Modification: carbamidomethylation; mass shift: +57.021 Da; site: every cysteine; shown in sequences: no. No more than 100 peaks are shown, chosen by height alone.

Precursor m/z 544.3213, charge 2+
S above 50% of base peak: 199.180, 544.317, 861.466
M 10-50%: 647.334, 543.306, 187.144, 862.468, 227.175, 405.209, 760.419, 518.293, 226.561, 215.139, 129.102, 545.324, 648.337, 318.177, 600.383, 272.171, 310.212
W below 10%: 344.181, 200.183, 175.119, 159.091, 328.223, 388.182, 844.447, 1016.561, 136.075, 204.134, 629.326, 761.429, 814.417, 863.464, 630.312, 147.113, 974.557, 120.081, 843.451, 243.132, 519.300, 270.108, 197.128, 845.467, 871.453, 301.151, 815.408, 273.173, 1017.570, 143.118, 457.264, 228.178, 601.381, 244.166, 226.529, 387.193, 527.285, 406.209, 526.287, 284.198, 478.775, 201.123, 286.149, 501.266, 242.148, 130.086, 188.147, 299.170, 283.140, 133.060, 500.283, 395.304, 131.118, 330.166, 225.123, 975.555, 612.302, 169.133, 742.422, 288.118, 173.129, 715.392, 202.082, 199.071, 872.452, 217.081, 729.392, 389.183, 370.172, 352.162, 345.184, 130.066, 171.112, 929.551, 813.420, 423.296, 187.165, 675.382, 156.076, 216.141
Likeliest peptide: LITIELSNGK
Assignment confidence: almost certain, 99%
Modified residues: none
Chemical formula: C48H86N12O16
Matched intensity: 74%
Cleavages seen: 9 of 9
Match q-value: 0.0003
Protein match: Hydrogenase, Fe-only (Ferpe_0862, H9UBT3)
Residues: 443-452
Species: Fervidobacterium pennivorans
Stretches of unproven order: none
Annotated peaks: 199.180 a2, 544.317 precursor++, 861.466 y8, 647.334 y6, 187.144 int. IT-CO, 862.468 y8 13C, 227.175 b2, 405.209 y4, 760.419 y7, 518.293 y5, 215.139 int. IT, 129.102 y1-H2O, 648.337 y6 13C, 318.177 y3, 310.212 b3-H2O, 344.181 int. TIE, 200.183 a2 13C, 328.223 b3, 388.182 y4-NH3, 844.447 y8-NH3, 204.134 y2, 629.326 y6-H2O, 761.429 y7 13C, 863.464 y8 13C2, 630.312 y6-NH3, 147.113 y1, 974.557 y9, 843.451 y8-H2O, 243.132 int. IE, 519.300 y5 13C, 197.128 int. IT-H2O, 301.151 y3-NH3, 457.264 int. ITIE, 228.178 b2 13C, 406.209 y4 13C, 478.775 y9-H2O++, 201.123 int. LS, 501.266 y5-NH3, 130.086 y1-NH3, 188.147 int. IT-CO 13C, 500.283 y5-H2O, 330.166 int. ELS, 225.123 int. IE-H2O, 975.555 y9 13C, 173.129 int. LS-CO, 202.082 int. SN, 389.183 y4-NH3 13C, 345.184 int. TIE 13C, 423.296 b4-H2O, 216.141 int. IT 13C

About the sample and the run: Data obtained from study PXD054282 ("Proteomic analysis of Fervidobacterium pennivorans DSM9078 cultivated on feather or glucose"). The sample comes from Fervidobacterium pennivorans DSM 9078. The sample: strain: DSM 9078; genome: CP003260. Proteins were subjected to digestion with trypsin. Run on Orbitrap Exploris 480.